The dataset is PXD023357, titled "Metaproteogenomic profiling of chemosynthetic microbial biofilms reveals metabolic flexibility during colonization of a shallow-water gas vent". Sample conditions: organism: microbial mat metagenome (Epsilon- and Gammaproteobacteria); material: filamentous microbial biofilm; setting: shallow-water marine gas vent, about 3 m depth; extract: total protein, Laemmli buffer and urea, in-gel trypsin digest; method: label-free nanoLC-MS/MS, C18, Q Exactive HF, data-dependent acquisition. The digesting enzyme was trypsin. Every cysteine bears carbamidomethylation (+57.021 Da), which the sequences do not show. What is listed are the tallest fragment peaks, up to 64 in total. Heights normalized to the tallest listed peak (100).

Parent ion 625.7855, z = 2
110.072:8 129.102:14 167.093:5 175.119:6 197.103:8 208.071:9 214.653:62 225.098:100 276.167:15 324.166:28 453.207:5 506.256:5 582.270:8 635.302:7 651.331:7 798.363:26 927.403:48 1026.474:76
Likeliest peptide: SHVEYETETR 99%
Elemental formula: C52H79N15O21
Calculated mass: 1249.5575 Da
Mass error: -0.8 ppm
Intensity explained: 78%
Bonds covered: 8 of 9
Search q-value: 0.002
Peptide ends: one end was not made by the enzyme
Residues whose order the peaks leave open: T7-E8
Interpreted peaks: 110.072 [imm H]; 175.119 [y1]; 197.103 [a2]; 225.098 [b2]; 276.167 [y2]; 324.166 [b3]; 453.207 [b4]; 506.256 [y4]; 582.270 [y9++]; 635.302 [y5]; 798.363 [y6]; 927.403 [y7]; 1026.474 [y8]